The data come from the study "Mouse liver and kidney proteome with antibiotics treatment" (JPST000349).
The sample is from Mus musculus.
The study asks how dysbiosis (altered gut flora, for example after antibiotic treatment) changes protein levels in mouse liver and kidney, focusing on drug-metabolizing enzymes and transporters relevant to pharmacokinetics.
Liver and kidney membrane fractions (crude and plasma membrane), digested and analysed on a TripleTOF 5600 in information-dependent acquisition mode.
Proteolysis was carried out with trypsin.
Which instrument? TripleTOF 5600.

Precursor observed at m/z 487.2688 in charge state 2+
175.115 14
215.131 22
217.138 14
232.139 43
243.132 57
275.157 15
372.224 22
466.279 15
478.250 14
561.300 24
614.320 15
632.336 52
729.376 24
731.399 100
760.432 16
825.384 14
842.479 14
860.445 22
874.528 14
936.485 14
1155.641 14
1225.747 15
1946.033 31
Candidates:
1. IEVATLDGR (prob. 0.99)
Formula: C41H72N12O15
Calculated mass: 972.5240 Da
Intensity explained: 53%
Cleavages seen: 5 of 8
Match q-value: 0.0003
Source protein: Low-density lipoprotein receptor-related protein 2 (Lrp2, A2ARV4)
Position in protein: 4168-4176
Measured neutral mass: 972.523 Da
Stretches of unproven order: T5-D7, G8-R9
Fragment ions:
- 232.139: y_2
- 243.132: b_2
- 561.300: y_5
- 614.320: y_6-H2O
- 632.336: y_6
- 731.399: y_7
- 860.445: y_8